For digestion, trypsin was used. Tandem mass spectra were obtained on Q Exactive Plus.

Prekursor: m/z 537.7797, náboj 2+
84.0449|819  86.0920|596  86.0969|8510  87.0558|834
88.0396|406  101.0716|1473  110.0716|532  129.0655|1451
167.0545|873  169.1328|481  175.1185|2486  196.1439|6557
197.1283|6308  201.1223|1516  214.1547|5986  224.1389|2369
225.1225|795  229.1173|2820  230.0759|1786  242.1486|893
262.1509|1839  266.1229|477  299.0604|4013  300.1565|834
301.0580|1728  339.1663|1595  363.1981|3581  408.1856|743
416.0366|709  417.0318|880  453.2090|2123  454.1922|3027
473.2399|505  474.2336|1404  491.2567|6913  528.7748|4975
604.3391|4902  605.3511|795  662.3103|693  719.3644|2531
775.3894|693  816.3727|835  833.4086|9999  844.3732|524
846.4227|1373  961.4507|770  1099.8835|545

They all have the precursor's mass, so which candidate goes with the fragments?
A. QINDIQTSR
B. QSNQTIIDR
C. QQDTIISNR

Candidate A, QINDIQTSR. Matches among the b and y ions: 8 for A, 1 for B and 1 for C.

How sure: near certain
Fragment ions:
84.04 → immonium Q-NH3
86.10 → immonium L/I
87.06 → immonium N
88.04 → immonium D
101.07 → a1
175.12 → y1
201.12 → internal-DI-CO
214.15 → a2
224.14 → b2-H2O
225.12 → b2-NH3
229.12 → internal-DI
230.08 → internal-ND
242.15 → b2
262.15 → y2
339.17 → b3-NH3
363.20 → y3
453.21 → b4-H2O
454.19 → b4-NH3
474.23 → y4-NH3
491.26 → y4
528.77 → parent-H2O++
604.34 → y5
719.36 → y6
833.41 → y7